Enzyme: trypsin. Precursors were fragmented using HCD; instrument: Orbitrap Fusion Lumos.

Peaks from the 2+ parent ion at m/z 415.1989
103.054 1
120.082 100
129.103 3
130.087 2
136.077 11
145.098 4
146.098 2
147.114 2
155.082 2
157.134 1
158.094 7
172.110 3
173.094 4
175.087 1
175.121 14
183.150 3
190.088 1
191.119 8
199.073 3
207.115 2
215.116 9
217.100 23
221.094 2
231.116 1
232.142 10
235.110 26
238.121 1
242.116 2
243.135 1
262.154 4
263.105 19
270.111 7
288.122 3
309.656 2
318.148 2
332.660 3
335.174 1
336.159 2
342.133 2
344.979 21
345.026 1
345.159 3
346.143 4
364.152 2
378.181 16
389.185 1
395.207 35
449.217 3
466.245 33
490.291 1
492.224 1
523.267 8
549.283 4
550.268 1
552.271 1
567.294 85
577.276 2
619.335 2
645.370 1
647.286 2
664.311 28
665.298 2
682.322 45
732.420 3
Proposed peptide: FDTAYGR
Reliability: confident
Chemical formula: C37H52N10O12; Calculated monoisotopic mass: 828.3766 Da; Intensity explained: 80%; Backbone bonds with an ion: 6 of 6; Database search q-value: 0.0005
Assignments:
120.082 imm F
136.077 imm Y
145.098 internal TA-CO
155.082 internal TA-H2O
158.094 y1-NH3
173.094 internal TA
175.121 y1
215.116 y2-NH3
221.094 internal YG
232.142 y2
235.110 a2
263.105 b2
270.111 internal DTA-H2O
288.122 internal DTA
332.660 y6-H2O++
336.159 a3
346.143 b3-H2O
364.152 b3
378.181 y3-NH3
395.207 y3
449.217 y4-NH3
466.245 y4
549.283 y5-H2O
550.268 y5-NH3
567.294 y5
664.311 y6-H2O
665.298 y6-NH3
682.322 y6